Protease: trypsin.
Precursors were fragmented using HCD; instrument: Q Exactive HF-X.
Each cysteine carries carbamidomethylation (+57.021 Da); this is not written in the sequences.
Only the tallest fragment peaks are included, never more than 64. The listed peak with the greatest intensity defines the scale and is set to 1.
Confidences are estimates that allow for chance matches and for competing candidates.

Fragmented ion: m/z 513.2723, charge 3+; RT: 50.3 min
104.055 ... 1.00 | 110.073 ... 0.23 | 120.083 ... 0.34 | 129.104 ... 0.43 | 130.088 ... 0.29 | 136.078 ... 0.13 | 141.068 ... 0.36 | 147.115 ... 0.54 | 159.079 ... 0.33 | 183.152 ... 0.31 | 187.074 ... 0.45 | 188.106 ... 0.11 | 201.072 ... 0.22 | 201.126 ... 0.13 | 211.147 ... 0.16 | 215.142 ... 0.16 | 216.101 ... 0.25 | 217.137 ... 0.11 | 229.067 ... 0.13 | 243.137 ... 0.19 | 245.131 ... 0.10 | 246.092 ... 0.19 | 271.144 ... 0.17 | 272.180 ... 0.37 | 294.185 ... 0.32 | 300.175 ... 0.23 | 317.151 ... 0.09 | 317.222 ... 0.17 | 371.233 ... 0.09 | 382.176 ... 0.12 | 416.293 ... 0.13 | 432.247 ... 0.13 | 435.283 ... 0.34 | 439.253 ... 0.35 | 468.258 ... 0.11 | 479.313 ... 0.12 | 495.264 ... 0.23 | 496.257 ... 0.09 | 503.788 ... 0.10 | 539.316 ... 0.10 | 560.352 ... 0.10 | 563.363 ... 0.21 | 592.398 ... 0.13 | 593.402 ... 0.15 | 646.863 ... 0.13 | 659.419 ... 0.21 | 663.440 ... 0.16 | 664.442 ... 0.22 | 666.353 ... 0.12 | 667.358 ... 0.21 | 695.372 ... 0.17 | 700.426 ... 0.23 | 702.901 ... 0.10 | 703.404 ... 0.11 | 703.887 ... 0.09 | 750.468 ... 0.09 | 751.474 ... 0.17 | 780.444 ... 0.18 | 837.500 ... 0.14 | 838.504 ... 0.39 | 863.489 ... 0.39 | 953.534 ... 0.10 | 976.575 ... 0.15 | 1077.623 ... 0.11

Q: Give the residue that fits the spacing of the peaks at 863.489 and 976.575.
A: Spacing 113.086 -> leucine or isoleucine (L/I), residue mass 113.084.

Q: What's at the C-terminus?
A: Lysine (K).

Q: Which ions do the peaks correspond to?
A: y1 at 147.115; y3 at 317.222; y4 at 416.293; y5 at 563.363; y6 at 700.426; y7 at 863.489; y7^2 at 432.247; y8 at 976.575; y9 at 1077.623; y9^2 at 539.316; y11^2 at 646.863; y12^2 at 703.887; b2 at 246.092; y1-18 at 129.104; y1-17 at 130.088; y12-17^2 at 695.372; b2-17 at 229.067; int(TNT) at 317.151; Imm-M at 104.055; Imm-H at 110.073; Imm-F at 120.083; Imm-Y at 136.078

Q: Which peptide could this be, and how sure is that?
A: MNTNTLYHFVGIK, 0.99

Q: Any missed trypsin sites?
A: Missed cleavages: none.